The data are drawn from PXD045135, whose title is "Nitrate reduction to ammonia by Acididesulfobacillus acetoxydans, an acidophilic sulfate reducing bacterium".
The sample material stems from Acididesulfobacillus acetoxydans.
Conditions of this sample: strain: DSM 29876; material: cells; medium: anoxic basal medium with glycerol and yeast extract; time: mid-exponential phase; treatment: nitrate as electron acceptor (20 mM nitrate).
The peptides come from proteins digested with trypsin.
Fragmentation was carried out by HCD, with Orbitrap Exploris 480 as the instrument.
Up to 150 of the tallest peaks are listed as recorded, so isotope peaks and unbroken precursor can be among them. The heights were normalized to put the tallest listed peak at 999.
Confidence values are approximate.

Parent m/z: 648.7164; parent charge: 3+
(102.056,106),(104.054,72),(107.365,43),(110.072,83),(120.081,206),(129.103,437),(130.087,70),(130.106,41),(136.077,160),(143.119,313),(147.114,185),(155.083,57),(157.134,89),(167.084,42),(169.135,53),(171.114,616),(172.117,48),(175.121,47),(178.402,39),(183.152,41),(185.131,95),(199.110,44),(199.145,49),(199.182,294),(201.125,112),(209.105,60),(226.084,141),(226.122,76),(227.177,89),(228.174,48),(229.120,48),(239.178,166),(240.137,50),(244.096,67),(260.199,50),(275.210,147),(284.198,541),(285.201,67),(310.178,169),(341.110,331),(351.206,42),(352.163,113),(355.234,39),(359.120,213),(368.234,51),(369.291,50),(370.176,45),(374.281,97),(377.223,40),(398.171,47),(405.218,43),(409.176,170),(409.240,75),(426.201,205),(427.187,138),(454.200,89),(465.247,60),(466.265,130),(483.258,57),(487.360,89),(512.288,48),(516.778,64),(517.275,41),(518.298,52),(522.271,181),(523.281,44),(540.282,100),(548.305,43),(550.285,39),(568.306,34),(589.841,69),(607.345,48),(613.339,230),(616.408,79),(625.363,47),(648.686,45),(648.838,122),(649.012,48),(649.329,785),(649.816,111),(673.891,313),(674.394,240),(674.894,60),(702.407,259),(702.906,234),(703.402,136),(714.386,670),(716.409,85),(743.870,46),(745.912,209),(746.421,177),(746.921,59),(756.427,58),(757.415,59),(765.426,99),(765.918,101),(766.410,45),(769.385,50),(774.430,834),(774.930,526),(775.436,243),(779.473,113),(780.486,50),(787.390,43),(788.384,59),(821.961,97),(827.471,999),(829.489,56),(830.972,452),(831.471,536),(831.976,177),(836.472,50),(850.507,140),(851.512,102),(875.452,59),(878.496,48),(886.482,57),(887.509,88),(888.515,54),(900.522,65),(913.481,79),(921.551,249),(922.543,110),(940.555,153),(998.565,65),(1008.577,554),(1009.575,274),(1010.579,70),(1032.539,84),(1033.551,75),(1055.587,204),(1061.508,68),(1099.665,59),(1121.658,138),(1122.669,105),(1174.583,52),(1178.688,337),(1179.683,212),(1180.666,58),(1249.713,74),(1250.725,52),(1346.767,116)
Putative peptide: VAIIGSGPAGLSAAYELVKK
Est. probability: 0.99
Mods: none
Matched intensity: 54%
Protein match: Dihydroprymidine dehydrogenase domain II, 4Fe-4S cluster (DEACI_4127, A0A8S0WRH5)
Protein's organism: Acididesulfobacillus acetoxydans
Precursor neutral mass: 1943.127 Da
Stretches of unproven order: V1-A2
Peak annotations:
mz,ion
774.430,y_16^2
171.114,b_2
1008.577,y_9
284.198,b_3
831.471,y_17^2 isotope
774.930,y_16^2 isotope
830.972,y_17^2
129.103,y_1-H2O
1178.688,y_11
673.891,y_13^2
143.119,a_2
199.182,int(II-CO)
1009.575,y_9 isotope
702.407,y_14^2
921.551,y_8
775.436,y_16^2 2nd isotope
674.394,y_13^2 isotope
702.906,y_14^2 isotope
1179.683,y_11 isotope
745.912,y_15^2
147.114,y_1
831.976,y_17^2 2nd isotope
136.077,imm. Y
275.210,y_2
850.507,y_7
1121.658,y_10
703.402,y_14^2 2nd isotope
1346.767,y_13
779.473,y_6
201.125,int(LS)
102.056,imm. E
1122.669,y_10 isotope
851.512,y_7 isotope
765.426,y_16-H2O^2
821.961,y_17-H2O^2
374.281,y_3
185.131,int(AI)
487.360,y_4
227.177,int(II)
157.134,int(AI-CO)
887.509,y_18^2
616.408,y_5
226.122,int(GPA)
1249.713,y_12
1010.579,y_9 2nd isotope
130.087,y_1-NH3
589.841,y_11^2
285.201,b_3 isotope
674.894,y_13^2 2nd isotope
155.083,int(GP)
1250.725,y_12 isotope
172.117,b_2 isotope
878.496,y_18-H2O^2
625.363,y_12^2
130.106,y_1-H2O isotope
355.234,int(AIIG)